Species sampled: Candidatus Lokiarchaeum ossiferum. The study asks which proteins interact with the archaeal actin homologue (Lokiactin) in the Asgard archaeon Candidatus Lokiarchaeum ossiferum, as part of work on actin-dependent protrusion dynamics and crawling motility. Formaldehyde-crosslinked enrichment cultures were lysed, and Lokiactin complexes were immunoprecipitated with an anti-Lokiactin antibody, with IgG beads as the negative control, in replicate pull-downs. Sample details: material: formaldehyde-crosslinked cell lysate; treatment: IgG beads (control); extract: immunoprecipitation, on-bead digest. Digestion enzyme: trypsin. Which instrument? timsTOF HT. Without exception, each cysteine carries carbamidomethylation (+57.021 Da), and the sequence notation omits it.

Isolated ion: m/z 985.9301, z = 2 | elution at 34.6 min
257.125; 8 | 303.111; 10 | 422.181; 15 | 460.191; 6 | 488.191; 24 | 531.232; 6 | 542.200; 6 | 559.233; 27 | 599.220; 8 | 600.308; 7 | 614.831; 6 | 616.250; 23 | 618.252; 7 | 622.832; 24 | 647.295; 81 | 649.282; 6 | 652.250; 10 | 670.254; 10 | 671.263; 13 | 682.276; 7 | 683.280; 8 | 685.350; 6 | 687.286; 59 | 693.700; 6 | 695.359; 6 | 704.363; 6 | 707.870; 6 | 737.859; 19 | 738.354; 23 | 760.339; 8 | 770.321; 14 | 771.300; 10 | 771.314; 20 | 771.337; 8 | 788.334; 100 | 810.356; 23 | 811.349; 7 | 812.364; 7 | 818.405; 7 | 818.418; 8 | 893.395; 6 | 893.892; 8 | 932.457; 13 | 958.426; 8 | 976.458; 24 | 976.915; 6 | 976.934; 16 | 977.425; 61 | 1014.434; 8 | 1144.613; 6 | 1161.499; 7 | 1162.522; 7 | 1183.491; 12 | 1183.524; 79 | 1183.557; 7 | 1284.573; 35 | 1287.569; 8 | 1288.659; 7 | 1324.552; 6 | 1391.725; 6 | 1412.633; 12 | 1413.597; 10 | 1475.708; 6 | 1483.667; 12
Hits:
1) NAACAAGATPEFYPQSCR [0.99]
Modified residues: only the fixed ones; Chemical formula: C82H123N25O28S2; Calculated monoisotopic mass: 1969.8411 Da; Bond coverage: 11 of 17; Source protein: H(2):CoB-CoM heterodisulfide,ferredoxin reductase subunit C (NEF87_001641, A0ABY6HPB4); Species: Candidatus Lokiarchaeum; Observed mass: 1969.846 Da; Order not shown by the fragments: N1-A2, C4-A5, P10-E11, P14-Q15, S16-R18
Annotated peaks:
y3+: 422.181
y5+: 647.295
y6+: 810.356
y9+: 1183.524
y10+: 1284.573
y12+: 1412.633
y13+: 1483.667
y16++: 893.395
b3+: 257.125
b5+: 488.191
b6+: 559.233
b7+: 616.250
b8+: 687.286
b9+: 788.334
b11+: 1014.434
b12+: 1161.499
b13+: 1324.552
b6-NH3+: 542.200
b7-NH3+: 599.220
b8-NH3+: 670.254
b9-H2O+: 770.321
b9-NH3+: 771.314
a6+: 531.232
a9+: 760.339
parent-H2O++: 976.915
parent-NH3++: 977.425
int(AAC): 303.111
y16++ 13C: 893.892